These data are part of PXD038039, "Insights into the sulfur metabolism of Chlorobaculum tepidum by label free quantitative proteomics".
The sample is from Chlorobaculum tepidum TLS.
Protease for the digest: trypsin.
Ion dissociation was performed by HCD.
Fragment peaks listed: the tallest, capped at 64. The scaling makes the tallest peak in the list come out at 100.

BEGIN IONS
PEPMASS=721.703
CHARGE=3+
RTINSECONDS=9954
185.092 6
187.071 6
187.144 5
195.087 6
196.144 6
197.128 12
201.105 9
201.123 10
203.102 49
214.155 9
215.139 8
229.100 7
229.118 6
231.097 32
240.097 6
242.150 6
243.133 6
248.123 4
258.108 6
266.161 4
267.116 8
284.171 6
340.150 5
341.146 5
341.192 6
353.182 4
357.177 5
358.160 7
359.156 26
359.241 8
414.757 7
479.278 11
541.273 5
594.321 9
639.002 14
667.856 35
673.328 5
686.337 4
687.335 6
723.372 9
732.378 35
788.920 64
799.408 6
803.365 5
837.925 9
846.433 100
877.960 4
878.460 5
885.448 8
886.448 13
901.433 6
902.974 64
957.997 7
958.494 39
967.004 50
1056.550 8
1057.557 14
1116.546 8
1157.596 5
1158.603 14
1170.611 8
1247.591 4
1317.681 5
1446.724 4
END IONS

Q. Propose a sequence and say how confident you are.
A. TEQIDLEFTEEAIREIAR
Estimated probability: 0.99

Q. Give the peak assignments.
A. int ID-CO (201.12), a_2 (203.10), int QI-CO (214.16), int LE-CO (215.14), int ID (229.12), b_2 (231.10), int EQ-H2O (240.10), int QI (242.15), int LE (243.13), int EQ (258.11), int DLE-H2O (340.15), b_3-H2O (341.15), int QID (357.18), int DLE (358.16), b_3 (359.16), y_3 (359.24), y_7^2 (414.76), y_8^2 (479.28), y_10^2 (594.32), y_11^2 (667.86), y_12-H2O^2 (723.37), y_12^2 (732.38), y_13^2 (788.92), y_14-NH3^2 (837.93), y_14^2 (846.43), y_15^2 (902.97), y_16-H2O^2 (958.00), y_16-NH3^2 (958.49), y_16^2 (967.00), y_10-NH3 (1170.61), y_11-NH3 (1317.68), y_12-NH3 (1446.72)

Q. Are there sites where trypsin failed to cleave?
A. The enzyme failed to cut after R14, giving a count of 1.